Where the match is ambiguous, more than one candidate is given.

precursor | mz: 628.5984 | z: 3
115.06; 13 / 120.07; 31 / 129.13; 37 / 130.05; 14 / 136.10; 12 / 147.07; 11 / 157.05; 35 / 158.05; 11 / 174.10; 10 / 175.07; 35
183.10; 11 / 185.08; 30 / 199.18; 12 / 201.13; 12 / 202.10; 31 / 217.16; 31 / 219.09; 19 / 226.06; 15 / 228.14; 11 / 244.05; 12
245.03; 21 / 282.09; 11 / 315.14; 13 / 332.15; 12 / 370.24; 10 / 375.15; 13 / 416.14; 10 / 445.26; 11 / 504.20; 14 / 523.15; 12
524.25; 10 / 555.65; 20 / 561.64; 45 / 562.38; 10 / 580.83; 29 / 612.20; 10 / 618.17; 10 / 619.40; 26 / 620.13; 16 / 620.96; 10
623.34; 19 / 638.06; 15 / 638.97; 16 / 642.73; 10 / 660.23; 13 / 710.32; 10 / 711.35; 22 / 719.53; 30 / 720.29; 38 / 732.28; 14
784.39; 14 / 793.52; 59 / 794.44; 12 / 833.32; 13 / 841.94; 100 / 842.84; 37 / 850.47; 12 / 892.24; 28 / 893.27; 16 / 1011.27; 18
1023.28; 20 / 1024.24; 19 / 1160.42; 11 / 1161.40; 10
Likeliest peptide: SNPFYDHMC[+57.0215]NNETVR
Match probability: 99%
Modified residues: carbamidomethylation on C9
Molecular formula: C78H114N24O27S2
Explained intensity: 47%
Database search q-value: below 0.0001
Precursor neutral mass: 1882.773 Da
Stretches of unproven order: S1-N2, T13-V14
Interpreted peaks: y13²⁺ at 841.94 | y12²⁺ at 793.52 | y13³⁺ at 561.64 | y11²⁺ at 720.29 | y1-H2O at 157.05 | y1 at 175.07 | imm. F at 120.07 | b2 at 202.10 | y9²⁺ at 580.83 | y7 at 892.24 | y8 at 1023.28 | y7 isotope at 893.27 | y10²⁺ at 638.06 | y6 at 732.28 | y4 at 504.20 | y3 at 375.15 | imm. Y at 136.10 | y9 at 1160.42 | b3-NH3 at 282.09 | y9 isotope at 1161.40 | y5 at 618.17 | a2 at 174.10

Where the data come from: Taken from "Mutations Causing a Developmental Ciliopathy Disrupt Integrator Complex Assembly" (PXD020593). The study covers Drosophila melanogaster and Homo sapiens. Sample details: strain: S2. The protein sample was treated with trypsin for digestion. Run on Orbitrap Fusion. The fragment scans are low resolution (about ±0.5 m/z).